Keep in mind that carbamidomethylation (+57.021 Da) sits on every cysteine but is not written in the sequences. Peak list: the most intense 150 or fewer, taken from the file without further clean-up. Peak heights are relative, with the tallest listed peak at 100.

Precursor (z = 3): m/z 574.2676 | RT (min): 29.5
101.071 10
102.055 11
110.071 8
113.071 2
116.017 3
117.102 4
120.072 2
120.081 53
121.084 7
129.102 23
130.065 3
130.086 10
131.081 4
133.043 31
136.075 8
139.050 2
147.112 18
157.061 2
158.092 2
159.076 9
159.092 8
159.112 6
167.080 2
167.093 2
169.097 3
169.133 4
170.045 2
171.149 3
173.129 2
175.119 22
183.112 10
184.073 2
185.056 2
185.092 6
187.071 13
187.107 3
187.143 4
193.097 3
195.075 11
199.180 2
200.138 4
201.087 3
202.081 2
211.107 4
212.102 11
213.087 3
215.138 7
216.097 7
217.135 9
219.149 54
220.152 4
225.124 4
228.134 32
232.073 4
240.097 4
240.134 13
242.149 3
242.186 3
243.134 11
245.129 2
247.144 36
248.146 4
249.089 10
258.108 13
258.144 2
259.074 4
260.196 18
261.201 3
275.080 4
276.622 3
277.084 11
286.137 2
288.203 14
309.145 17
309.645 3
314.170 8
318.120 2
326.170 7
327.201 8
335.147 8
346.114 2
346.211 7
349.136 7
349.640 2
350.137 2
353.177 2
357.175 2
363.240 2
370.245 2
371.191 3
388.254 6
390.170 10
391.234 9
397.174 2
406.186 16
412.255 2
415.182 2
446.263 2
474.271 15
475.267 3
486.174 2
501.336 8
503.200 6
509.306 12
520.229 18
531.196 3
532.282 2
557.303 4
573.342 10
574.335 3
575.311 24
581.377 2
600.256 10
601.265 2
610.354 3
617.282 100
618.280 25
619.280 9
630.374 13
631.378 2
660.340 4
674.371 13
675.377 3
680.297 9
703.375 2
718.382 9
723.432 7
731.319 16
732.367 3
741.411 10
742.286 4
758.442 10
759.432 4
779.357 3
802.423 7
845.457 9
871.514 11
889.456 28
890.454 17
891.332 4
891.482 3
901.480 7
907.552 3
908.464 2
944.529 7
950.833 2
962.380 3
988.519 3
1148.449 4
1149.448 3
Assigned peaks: {"175.119": "y1", "335.147": "y2", "406.186": "y3", "520.229": "y4", "617.282": "y5", "309.145": "y5^2", "731.319": "y6", "1148.449": "y10", "247.144": "b2", "346.211": "b3", "474.271": "b4", "158.092": "y1-17", "318.120": "y2-17", "503.200": "y4-17", "600.256": "y5-17", "219.149": "a2", "240.097": "internal GEA-18", "258.108": "internal GEA", "286.137": "internal VGE", "327.201": "internal VVQ", "357.175": "internal VGEA", "486.174": "internal CNPN", "101.071": "immonium Q", "102.055": "immonium E", "120.081": "immonium F", "133.043": "immonium C(cam)", "121.084": "immonium F isotope", "220.152": "a2 isotope", "248.146": "b2 isotope", "309.645": "y5^2 isotope", "601.265": "y5-17 isotope", "618.280": "y5 isotope", "619.280": "y5 2nd isotope", "1149.448": "y10 isotope"}
Top candidate: FVVQVGEACNPNACR, 99%
Elemental formula: C71H113N23O23S2; Calculated monoisotopic mass: 1719.7821 Da; Cleavages seen: 10 of 14; Organism: Homo sapiens; Residues the ladder does not order: F1-V2, G6-C9

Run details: Sample: Homo sapiens. Frag. method: HCD.